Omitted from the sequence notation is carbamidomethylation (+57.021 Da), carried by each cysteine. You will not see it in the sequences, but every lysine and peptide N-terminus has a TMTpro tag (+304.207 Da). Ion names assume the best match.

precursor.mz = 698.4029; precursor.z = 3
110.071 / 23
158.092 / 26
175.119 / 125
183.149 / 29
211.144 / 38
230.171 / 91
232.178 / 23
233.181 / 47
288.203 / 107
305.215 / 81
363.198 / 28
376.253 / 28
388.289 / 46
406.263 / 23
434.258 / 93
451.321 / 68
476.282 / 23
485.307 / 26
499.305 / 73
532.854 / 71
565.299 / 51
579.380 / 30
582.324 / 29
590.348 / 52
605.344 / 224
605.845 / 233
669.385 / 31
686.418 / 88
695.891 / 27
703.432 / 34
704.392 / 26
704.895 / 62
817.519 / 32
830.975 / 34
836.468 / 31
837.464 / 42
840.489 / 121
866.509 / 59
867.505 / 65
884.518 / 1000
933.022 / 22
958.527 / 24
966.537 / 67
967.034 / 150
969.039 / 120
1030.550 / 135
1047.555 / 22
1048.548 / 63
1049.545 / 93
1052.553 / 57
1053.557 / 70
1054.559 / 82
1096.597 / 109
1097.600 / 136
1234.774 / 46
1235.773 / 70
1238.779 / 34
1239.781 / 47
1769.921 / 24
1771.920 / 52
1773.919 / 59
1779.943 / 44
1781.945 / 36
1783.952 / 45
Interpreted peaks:
mz,ion
175.119,y1+
363.198,y3+
476.282,y4+
686.418,y6+
884.518,y8+
1096.597,y10+
434.258,b1+
565.299,b2+
499.305,b3++
605.344,b5++
704.392,b7++
158.092,y1-NH3+
669.385,y6-NH3+
866.509,y8-H2O+
406.263,a1+
183.149,internal-PL-CO
211.144,internal-PL
305.215,tag ion
605.845,b5++ M+1
867.505,y8-H2O+ M+1
1097.600,y10+ M+1
Candidates:
1. EMKPDPTPLLTSR (prob. 99%)
Mods: only the fixed ones
Molecular formula: C80[13C]14H159N19[15N]4O27S
Calculated monoisotopic mass: 2092.1848 Da
Error: +1.0 ppm
Explained intensity: 52%
Cleavages seen: 8 of 12
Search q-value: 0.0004
Organism: Homo sapiens
Neutral mass: 2092.187 Da
Residues whose order the peaks leave open: P4-D5, P6-T7, P8-L9, T11-S12

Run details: Taxon: Homo sapiens. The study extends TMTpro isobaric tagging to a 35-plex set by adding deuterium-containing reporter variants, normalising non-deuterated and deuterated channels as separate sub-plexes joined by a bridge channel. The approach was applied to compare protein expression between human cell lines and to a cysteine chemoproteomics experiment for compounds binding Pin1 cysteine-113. Conditions of this sample: material: cells. Proteins were subjected to digestion with trypsin. MS2 fragmentation method: HCD.